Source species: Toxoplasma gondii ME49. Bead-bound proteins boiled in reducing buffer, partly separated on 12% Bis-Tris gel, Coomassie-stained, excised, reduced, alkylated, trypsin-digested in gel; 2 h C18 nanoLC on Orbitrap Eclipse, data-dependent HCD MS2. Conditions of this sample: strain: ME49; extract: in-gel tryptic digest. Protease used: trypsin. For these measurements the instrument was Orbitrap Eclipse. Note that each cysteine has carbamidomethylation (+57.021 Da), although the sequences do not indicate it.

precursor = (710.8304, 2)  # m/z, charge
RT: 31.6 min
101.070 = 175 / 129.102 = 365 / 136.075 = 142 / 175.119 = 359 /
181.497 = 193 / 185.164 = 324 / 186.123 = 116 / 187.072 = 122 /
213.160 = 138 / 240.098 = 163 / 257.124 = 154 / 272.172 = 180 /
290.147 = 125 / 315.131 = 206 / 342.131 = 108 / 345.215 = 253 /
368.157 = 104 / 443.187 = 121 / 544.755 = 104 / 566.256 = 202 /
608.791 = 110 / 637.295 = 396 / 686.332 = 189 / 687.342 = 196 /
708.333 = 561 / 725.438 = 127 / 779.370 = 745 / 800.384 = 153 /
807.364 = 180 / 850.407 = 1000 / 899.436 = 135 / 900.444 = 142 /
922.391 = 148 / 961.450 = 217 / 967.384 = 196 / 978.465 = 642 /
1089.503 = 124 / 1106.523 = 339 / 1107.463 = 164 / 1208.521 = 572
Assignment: ADQQQAAAAFEDR, probability 0.90
Modifications: none; Molecular formula: C58H89N19O23; Cleavages seen: 10 of 12; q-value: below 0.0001; Precursor neutral mass: 1419.646 Da; Order not shown by the fragments: A1-D2, F10-E11
Identified fragments:
101.070 = 175 immonium Q / 129.102 = 365 ? / 136.075 = 142 ? / 175.119 = 359 y1 /
181.497 = 193 ? / 185.164 = 324 ? / 186.123 = 116 ? / 187.072 = 122 b2 /
213.160 = 138 ? / 240.098 = 163 ? / 257.124 = 154 internal-QQ / 272.172 = 180 ? /
290.147 = 125 y2 / 315.131 = 206 b3 / 342.131 = 108 ? / 345.215 = 253 ? /
368.157 = 104 ? / 443.187 = 121 b4 / 544.755 = 104 y10-H2O^2 / 566.256 = 202 y4 /
608.791 = 110 y11-H2O^2 / 637.295 = 396 y5 / 686.332 = 189 ? / 687.342 = 196 ? /
708.333 = 561 y6 / 725.438 = 127 ? / 779.370 = 745 y7 / 800.384 = 153 ? /
807.364 = 180 ? / 850.407 = 1000 y8 / 899.436 = 135 ? / 900.444 = 142 ? /
922.391 = 148 ? / 961.450 = 217 ? / 967.384 = 196 ? / 978.465 = 642 y9 /
1089.503 = 124 y10-NH3 / 1106.523 = 339 y10 / 1107.463 = 164 ? / 1208.521 = 572 ?